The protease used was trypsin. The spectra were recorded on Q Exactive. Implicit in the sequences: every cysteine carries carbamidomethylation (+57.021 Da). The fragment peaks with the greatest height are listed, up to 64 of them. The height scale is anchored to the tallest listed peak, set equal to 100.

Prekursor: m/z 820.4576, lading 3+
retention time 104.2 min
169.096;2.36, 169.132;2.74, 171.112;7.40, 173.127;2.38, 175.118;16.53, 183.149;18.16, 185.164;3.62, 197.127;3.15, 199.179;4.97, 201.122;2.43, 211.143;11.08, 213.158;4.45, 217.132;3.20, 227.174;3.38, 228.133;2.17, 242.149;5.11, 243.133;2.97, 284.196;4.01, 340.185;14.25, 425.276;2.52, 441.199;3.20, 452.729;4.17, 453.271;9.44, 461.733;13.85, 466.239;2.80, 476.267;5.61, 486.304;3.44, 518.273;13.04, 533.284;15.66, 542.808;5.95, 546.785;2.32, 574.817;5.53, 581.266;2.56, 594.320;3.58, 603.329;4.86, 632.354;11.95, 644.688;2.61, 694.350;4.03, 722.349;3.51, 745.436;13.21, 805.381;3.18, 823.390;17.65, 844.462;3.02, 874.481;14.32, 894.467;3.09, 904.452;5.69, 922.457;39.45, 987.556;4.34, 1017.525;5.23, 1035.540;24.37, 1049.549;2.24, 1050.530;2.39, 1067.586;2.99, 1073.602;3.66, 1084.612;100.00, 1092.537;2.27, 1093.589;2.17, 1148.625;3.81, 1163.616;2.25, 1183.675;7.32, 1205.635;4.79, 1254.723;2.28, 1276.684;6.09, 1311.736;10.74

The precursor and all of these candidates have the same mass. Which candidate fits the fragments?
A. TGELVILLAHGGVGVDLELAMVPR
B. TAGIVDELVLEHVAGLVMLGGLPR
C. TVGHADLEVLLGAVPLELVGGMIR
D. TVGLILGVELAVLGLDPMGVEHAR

Choose C, TVGHADLEVLLGAVPLELVGGMIR.

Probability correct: 0.99
Peaks accounted for: 175.118 [y1], 476.267 [y4], 533.284 [y5], 632.354 [y6], 745.436 [y7], 874.481 [y8], 987.556 [y9], 1084.612 [y10], 542.808 [y10 2+], 1183.675 [y11], 1254.723 [y12], 1311.736 [y13], 201.122 [b2], 466.239 [b5], 581.266 [b6], 694.350 [b7], 823.390 [b8], 922.457 [b9], 461.733 [b9 2+], 1035.540 [b10], 518.273 [b10 2+], 1148.625 [b11], 574.817 [b11 2+], 1205.635 [b12], 603.329 [b12 2+], 1276.684 [b13], 1067.586 [y10-NH3], 805.381 [b8-H2O], 904.452 [b9-H2O], 452.729 [b9-H2O 2+], 1017.525 [b10-H2O], 594.320 [b12-H2O 2+], 173.127 [a2], 894.467 [a9], 169.132 [internal-VP-CO], 171.112 [internal-LG], 183.149 [internal-PL-CO], 185.164 [internal-VL-CO], 197.127 [internal-VP], 199.179 [internal-LL-CO], 211.143 [internal-PL], 213.158 [internal-VL], 227.174 [internal-LL], 228.133 [internal-GAV], 242.149 [internal-LGA], 243.133 [internal-LE], 284.196 [internal-LLG], 340.185 [internal-PLE], 453.271 [internal-PLEL]